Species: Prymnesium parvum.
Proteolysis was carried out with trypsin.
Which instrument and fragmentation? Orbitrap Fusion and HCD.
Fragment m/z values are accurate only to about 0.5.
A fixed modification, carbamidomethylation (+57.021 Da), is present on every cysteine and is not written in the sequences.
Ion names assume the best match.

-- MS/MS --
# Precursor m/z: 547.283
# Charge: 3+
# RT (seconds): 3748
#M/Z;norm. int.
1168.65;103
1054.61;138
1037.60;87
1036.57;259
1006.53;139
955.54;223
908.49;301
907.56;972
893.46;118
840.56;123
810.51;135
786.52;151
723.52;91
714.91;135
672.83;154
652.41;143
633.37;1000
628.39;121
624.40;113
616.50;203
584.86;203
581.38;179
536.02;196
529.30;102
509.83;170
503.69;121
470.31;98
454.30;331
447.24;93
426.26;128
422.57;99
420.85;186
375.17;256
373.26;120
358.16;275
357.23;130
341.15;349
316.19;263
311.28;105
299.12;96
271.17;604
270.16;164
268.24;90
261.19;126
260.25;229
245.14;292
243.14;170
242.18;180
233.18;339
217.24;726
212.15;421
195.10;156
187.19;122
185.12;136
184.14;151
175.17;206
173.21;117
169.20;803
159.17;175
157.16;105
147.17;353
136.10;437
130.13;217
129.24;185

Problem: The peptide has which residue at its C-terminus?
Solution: Residue: lysine (K).

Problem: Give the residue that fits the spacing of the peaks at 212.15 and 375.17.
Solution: The gap equals 163.02 and corresponds to tyrosine (Y), which has a residue mass of 163.06.

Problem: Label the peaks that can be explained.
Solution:
| m/z | ion |
|---|---|
| 633.37 | y12²⁺ |
| 136.10 | Y immonium |
| 212.15 | b2 |
| 147.17 | y1 |
| 454.30 | b4-H2O or y4-H2O |
| 358.16 | b3-NH3 |
| 375.17 | b3 |
| 260.25 | y2 |
| 955.54 | y9 |
| 130.13 | y1-NH3 |
| 584.86 | y11²⁺ or b11²⁺ |
| 616.50 | y6 |
| 420.85 | y8²⁺ |
| 195.10 | b2-NH3 |
| 184.14 | a2 |
| 1006.53 | b9-H2O |
| 1054.61 | y10 |
| 714.91 | y13²⁺ |
| 357.23 | b3-H2O |
| 840.56 | y8 |
| 187.19 | y3²⁺ |
| 373.26 | y3 |
| 1168.65 | y11 or b11 |
| 529.30 | y5 |

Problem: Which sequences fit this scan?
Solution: {"NPYPNVDSHSGVLLK": "99%"}